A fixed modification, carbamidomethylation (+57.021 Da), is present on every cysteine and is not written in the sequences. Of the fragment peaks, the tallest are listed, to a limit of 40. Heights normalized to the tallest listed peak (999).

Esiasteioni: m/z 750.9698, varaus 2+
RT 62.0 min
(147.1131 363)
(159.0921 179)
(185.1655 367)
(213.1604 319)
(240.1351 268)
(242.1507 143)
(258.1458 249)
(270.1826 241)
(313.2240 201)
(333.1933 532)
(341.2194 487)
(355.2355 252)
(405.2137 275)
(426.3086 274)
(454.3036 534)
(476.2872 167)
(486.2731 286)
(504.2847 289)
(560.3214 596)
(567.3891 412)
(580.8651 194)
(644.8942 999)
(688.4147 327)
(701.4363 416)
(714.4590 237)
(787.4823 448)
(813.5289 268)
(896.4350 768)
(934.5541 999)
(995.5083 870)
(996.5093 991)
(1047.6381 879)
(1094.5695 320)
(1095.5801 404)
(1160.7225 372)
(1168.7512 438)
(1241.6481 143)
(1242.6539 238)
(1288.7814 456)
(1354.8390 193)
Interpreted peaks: 147.1131: y1+ +K, 333.1933: y2+ +W, 560.3214: y5+ +GAV, 688.4147: y6+ +K, 787.4823: y7+ +V, 934.5541: y8+ +F, 1047.6381: y9+ +L, 1160.7225: y10+ +L, 580.8651: y10++, 1288.7814: y12+ +GA, 644.8942: y12++, 701.4363: y13++ +L, 213.1604: b2+ +VL, 270.1826: b3+ +G, 341.2194: b4+ +A, 454.3036: b5+ +L, 567.3891: b6+ +L, 714.4590: b7+ +F, 813.5289: b8+ +V, 1168.7512: b12+, 1354.8390: b13+ +W, 486.2731: y4-NH3+, 185.1655: a2+, 313.2240: a4+, 426.3086: a5+, 242.1507: internal LGA, 355.2355: internal LGAL, 159.0921: Imm-W
Ranking:
1. VLGALLFVKGAVWK: 0.99
Error: +1.5 ppm
Backbone bonds with an ion: 11 of 13
Species: Homo sapiens
Residues whose order the peaks leave open: G10-V12

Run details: Source species: Homo sapiens. The protease used was trypsin. Fragmented by HCD.